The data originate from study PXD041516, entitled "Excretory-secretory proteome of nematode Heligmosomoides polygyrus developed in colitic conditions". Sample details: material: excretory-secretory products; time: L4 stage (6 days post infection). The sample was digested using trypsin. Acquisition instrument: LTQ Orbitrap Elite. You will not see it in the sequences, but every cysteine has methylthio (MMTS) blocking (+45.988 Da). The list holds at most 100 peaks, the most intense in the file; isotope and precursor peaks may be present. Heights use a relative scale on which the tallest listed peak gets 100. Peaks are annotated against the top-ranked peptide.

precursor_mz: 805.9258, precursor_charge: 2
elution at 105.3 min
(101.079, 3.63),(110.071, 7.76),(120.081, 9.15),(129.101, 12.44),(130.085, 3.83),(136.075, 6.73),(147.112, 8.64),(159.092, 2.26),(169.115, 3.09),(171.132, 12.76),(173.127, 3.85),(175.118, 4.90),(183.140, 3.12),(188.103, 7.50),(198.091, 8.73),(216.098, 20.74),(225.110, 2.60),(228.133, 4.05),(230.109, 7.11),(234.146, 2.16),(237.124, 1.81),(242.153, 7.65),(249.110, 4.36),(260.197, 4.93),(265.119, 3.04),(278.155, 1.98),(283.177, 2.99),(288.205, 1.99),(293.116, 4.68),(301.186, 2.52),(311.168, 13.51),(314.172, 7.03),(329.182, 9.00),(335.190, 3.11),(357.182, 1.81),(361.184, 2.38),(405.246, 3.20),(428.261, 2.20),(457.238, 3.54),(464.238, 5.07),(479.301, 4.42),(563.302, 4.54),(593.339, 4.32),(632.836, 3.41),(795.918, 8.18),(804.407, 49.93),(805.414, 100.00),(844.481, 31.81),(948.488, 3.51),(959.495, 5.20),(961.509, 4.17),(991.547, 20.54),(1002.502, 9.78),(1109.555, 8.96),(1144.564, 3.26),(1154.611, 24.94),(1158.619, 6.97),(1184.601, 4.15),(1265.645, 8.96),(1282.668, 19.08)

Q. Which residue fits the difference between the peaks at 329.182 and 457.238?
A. Between the peaks lies a gap of 128.056, matching glutamine (Q), for which the residue mass is 128.059.

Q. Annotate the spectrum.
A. 147.112 y1 +K, 234.146 y2 +S, 335.190 y3 +T, 464.238 y4 +E, 563.302 y5 +V, 844.481 y8 +PAI, 991.547 y9 +F, 1154.611 y10 +Y, 1282.668 y11 +Q, 216.098 b2 +NT, 329.182 b3 +I, 457.238 b4 +Q, 129.101 y1-H2O, 130.085 y1-NH3, 1265.645 y11-NH3, 632.836 y11-H2O(2+), 198.091 b2-H2O, 311.168 b3-H2O, 188.103 a2, 301.186 a3, 120.081 immonium F, 136.075 immonium Y

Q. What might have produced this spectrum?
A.
* NTIQYFPAIVETSK, 99%